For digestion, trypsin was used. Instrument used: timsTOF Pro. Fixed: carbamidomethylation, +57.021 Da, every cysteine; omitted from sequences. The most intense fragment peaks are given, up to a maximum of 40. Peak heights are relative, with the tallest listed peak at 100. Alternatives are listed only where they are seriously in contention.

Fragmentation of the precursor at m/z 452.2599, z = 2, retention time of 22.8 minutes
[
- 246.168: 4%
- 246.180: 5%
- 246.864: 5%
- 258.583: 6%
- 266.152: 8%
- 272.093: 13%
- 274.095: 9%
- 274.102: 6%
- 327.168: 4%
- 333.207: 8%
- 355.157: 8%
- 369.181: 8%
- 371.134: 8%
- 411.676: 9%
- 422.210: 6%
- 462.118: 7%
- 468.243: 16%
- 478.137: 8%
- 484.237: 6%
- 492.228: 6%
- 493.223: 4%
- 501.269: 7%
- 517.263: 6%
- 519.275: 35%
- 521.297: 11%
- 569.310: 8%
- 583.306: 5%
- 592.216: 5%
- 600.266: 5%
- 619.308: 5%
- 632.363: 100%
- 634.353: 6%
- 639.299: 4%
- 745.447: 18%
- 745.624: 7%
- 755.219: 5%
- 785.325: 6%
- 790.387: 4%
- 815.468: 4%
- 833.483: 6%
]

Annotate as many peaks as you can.
- 246.180: y2+ +VK
- 333.207: y3+ +S
- 519.275: y5+ +GE
- 632.363: y6+ +I
- 745.447: y7+ +I
- 501.269: y5-H2O+
- 274.102: int GES

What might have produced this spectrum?
1. ASIIGESVK, high

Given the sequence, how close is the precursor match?
The m/z calculates to 452.2609, so the error is -2.3 ppm.

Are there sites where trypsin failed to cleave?
The peptide contains none.

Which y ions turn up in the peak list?
y2, y3, y5, y6 and y7.